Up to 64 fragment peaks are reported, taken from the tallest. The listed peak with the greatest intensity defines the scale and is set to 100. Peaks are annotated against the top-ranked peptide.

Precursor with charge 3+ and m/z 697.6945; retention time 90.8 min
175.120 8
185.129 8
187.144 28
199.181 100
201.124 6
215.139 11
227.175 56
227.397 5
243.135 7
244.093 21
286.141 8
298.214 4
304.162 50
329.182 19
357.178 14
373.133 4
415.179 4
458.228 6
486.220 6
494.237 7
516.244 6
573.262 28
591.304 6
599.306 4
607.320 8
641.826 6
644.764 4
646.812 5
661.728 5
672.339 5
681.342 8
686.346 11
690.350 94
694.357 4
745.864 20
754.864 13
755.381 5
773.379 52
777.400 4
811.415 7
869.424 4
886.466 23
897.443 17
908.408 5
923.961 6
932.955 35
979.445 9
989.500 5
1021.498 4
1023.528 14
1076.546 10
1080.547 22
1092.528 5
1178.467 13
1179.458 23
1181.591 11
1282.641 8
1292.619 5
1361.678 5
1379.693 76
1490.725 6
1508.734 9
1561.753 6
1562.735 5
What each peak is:
y1	175.120
y2	304.162
y4	516.244
y5	573.262
y6	686.346
y7	773.379
y8	886.466
y9	1023.528
y10	1080.547
y11	1181.591
y11^2	591.304
y12	1282.641
y12^2	641.826
y13	1379.693
y13^2	690.350
y14	1508.734
y14^2	754.864
y15^2	811.415
y17^2	897.443
y18^2	932.955
y19^2	989.500
b2	227.175
b3	298.214
y13-H2O	1361.678
y13-H2O^2	681.342
y14-H2O	1490.725
y14-H2O^2	745.864
y18-H2O^2	923.961
b14-H2O^2	694.357
a2	199.181
int. LA	185.129
int. IS	201.124
int. IE-CO	215.139
int. IE	243.135
int. AGD	244.093
int. GDI	286.141
int. LAGD	357.178
int. PTTGH	494.237
int. PTTGHI	607.320
Sequences that fit:
1. ILAGDIEPTTGHISLGPDER, probability 99%
PTMs: none
Chemical formula: C90H147N25O32
Theoretical neutral mass: 2090.0644 Da
Backbone bonds with an ion: 17 of 19
Observed mass: 2090.062 Da
Order taken from the database: G4-D5, P17-D18

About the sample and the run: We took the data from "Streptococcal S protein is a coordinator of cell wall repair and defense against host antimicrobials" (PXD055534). This one is from Streptococcus pneumoniae D39. Sample details: strain: D39; material: cell lysate; medium: C+Y medium; time: exponential phase (OD600 0.2); extract: GFP-Trap pull-down. Proteolysis was carried out with trypsin. Instrument | Orbitrap Exploris 480.